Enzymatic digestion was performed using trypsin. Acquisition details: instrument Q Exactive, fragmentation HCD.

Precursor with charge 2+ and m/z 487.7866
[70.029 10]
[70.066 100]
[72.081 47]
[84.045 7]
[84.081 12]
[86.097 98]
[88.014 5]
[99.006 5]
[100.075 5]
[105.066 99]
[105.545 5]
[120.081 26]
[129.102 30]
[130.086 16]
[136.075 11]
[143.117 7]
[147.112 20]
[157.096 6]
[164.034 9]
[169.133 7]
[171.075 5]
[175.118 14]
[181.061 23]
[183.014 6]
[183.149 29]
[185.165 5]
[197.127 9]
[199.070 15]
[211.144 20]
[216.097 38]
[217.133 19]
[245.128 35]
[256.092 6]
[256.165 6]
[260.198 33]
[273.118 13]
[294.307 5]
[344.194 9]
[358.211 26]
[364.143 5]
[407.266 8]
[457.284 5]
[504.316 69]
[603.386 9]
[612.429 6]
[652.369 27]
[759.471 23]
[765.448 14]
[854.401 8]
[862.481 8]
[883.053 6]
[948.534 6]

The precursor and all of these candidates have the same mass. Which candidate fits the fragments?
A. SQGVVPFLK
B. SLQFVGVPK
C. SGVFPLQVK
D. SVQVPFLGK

A, which is SQGVVPFLK. b and y ions that find a matching peak: 8 for A, 1 for B, 1 for C and 1 for D.

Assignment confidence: near certain
Fragment ions: 147.112: y(1), 260.198: y(2), 407.266: y(3), 504.316: y(4), 603.386: y(5), 759.471: y(7), 216.097: b(2), 273.118: b(3), 129.102: y(1)-H2O, 130.086: y(1)-NH3, 199.070: b(2)-NH3, 256.092: b(3)-NH3, 245.128: a(3), 157.096: int. GV, 169.133: int. VP-CO, 197.127: int. VP, 256.165: int. GVV, 344.194: int. VPF, 358.211: int. PFL, 70.066: imm(P), 72.081: imm(V), 84.045: imm(Q-NH3), 84.081: imm(K-NH3), 86.097: imm(L/I), 120.081: imm(F)